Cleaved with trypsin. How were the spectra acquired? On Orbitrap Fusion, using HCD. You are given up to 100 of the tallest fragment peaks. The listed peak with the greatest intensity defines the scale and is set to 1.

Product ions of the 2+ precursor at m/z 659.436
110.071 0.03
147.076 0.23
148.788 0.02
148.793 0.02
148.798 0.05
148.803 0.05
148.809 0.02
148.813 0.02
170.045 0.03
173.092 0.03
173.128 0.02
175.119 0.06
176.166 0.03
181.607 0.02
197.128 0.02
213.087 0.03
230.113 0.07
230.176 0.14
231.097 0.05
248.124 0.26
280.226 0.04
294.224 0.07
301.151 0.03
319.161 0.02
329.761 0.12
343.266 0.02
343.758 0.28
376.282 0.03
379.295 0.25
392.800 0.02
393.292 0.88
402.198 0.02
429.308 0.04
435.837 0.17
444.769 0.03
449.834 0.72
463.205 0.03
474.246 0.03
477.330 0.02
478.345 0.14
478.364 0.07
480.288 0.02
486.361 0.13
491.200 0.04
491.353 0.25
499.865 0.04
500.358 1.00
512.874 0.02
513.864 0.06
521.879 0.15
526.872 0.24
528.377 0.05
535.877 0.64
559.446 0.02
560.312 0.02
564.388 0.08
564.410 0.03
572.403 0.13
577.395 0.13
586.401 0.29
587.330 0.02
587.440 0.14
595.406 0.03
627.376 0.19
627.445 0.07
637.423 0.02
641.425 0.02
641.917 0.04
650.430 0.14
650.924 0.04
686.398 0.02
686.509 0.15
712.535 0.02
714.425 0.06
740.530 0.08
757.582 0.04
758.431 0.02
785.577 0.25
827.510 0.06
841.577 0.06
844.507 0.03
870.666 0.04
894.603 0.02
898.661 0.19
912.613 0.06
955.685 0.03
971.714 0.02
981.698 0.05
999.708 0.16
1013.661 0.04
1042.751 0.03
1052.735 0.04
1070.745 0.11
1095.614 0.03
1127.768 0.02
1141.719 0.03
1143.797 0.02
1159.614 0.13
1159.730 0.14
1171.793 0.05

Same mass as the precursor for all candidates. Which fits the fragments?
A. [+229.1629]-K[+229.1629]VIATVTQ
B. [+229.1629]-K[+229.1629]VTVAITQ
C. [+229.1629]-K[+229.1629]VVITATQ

The answer is C. Matched b and y ions per candidate: 7 for A, 7 for B and 13 for C.

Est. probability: 0.99
Fragment assignments: 147.076 is y1; 230.113 is y2-H2O; 231.097 is y2-NH3; 248.124 is y2; 301.151 is y3-H2O; 319.161 is y3; 402.198 is y4-H2O; 449.834 is b4^2; 491.353 is b5-H2O^2; 500.358 is b5^2; 526.872 is b6-H2O^2; 535.877 is b6^2; 559.446 is a1; 577.395 is b7-H2O^2; 586.401 is b7^2; 587.440 is b1; 650.430 is precursor-H2O^2; 650.924 is precursor-NH3^2; 686.509 is b2; 757.582 is a3; 785.577 is b3; 870.666 is a4; 898.661 is b4; 971.714 is a5; 981.698 is b5-H2O; 999.708 is b5; 1042.751 is a6; 1052.735 is b6-H2O; 1070.745 is b6; 1143.797 is a7; 1171.793 is b7